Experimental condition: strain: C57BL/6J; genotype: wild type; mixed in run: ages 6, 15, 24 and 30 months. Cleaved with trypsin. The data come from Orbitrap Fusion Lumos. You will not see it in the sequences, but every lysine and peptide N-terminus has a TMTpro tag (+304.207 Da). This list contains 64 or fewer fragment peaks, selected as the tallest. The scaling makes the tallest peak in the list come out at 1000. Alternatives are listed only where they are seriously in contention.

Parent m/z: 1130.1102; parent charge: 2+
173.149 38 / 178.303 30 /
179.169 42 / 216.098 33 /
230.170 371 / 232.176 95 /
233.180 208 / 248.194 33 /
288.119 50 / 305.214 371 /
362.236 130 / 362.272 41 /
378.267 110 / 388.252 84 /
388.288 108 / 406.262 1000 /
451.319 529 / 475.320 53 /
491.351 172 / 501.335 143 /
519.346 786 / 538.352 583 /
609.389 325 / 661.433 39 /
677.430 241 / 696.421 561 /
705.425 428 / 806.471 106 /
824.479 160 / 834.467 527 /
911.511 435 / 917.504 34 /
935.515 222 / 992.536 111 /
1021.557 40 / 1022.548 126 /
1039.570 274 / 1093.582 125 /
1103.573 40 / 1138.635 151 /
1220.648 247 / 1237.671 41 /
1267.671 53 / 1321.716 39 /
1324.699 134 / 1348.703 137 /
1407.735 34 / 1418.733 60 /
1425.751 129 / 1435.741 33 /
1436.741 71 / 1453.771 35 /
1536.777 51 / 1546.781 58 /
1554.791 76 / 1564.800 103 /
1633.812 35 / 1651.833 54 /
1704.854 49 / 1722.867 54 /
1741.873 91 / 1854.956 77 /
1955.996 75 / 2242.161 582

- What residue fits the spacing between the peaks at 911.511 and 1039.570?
  It works out to 128.059, which fits glutamine (Q) (residue mass 128.059).

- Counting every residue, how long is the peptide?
  Residues: 15.

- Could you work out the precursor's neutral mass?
  2258.206 Da, the result of (m/z minus 1.00728) times 2.

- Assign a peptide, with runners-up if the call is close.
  {"TLWETGEVQSQSASK": "99%"}

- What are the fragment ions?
  216.098 -> int(QS), 288.119 -> int(ETG), 305.214 -> intact tag, 378.267 -> a1, 406.262 -> b1, 451.319 -> y1, 491.351 -> a2, 501.335 -> b2-H2O, 519.346 -> b2, 538.352 -> y2, 609.389 -> y3, 677.430 -> a3, 696.421 -> y4, 705.425 -> b3, 806.471 -> y5-H2O, 824.479 -> y5, 834.467 -> b4, 911.511 -> y6, 917.504 -> b5-H2O, 935.515 -> b5, 992.536 -> b6, 1021.557 -> y7-H2O, 1022.548 -> y7-NH3, 1039.570 -> y7, 1103.573 -> b7-H2O, 1138.635 -> y8, 1220.648 -> b8, 1267.671 -> y9, 1324.699 -> y10, 1348.703 -> b9, 1407.735 -> y11-H2O, 1425.751 -> y11, 1435.741 -> b10, 1536.777 -> y12-H2O, 1546.781 -> b11-NH3, 1554.791 -> y12, 1633.812 -> b12-NH3, 1704.854 -> b13-NH3, 1722.867 -> y13-H2O

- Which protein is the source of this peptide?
  Lymphocyte-specific protein 1 (Lsp1, P19973), residues 256 to 270.